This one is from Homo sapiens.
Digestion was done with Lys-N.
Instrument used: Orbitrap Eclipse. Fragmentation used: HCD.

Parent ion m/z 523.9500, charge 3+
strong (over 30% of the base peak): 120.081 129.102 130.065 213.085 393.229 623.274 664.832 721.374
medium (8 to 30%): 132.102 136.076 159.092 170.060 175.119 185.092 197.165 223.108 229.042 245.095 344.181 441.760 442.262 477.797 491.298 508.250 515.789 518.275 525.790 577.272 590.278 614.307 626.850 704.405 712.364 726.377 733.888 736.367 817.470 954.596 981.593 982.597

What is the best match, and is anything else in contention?
KITRTSFLDDAFR - almost certain

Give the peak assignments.
immonium F = 120.081; y1 = 175.119; y3 = 393.229; y4 = 508.250; prec-NH3+++ = 518.275; y10++ = 614.307; y5 = 623.274; y11++ = 664.832; y12-H2O++ = 712.364; y12++ = 721.374; y6 = 736.367; b7-NH3 = 817.470

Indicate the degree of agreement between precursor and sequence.
Against the calculated m/z of 523.9510, the error is -1.9 ppm.

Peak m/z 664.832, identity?
The ion y11++ gives the peak at m/z 664.832; it corresponds to the last 11 residues (TRTSFLDDAFR), charge 2+.

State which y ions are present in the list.
y1, y3, y4, y5, y6, y10, y11 and y12.